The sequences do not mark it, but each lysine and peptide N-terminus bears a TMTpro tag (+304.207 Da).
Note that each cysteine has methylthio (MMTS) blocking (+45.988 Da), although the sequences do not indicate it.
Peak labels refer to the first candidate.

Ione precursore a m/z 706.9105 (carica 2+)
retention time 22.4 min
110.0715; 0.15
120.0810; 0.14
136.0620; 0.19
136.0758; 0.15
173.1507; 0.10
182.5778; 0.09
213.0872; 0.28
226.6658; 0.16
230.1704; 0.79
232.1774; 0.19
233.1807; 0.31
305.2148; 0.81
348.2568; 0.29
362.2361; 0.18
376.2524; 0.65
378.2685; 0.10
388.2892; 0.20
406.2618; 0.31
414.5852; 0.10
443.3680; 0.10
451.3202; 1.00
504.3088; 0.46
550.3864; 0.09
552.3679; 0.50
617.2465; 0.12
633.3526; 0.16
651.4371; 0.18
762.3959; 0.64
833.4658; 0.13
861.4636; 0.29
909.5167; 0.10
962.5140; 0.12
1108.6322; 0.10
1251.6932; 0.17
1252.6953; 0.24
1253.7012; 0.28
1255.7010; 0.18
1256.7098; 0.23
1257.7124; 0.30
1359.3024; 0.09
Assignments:
305.2148  cleaved tag
348.2568  a1
376.2524  b1
451.3202  y1
504.3088  b2
552.3679  y2
633.3526  b3
651.4371  y3
762.3959  b4
833.4658  a5
861.4636  b5
909.5167  y5
962.5140  b6
Leading candidate: AQEEVTK, almost certain, 98%
Modified residues: only the fixed ones; Elemental formula: C49[13C]14H107N11[15N]4O20; Calculated monoisotopic mass: 1411.8168 Da; Precursor error: -7.3 ppm; Backbone bonds with an ion: 6 of 6; Precursor neutral mass: 1411.806 Da; Stretches of unproven order: none

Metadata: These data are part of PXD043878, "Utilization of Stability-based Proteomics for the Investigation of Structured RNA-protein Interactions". Sample organism: Homo sapiens. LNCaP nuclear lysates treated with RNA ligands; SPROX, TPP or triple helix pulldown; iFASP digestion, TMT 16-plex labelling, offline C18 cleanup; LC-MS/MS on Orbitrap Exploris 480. Sample conditions: strain: LNCaP; material: nuclear lysate. Digestion enzyme: trypsin. Instrument = Orbitrap Exploris 480; fragmentation = HCD.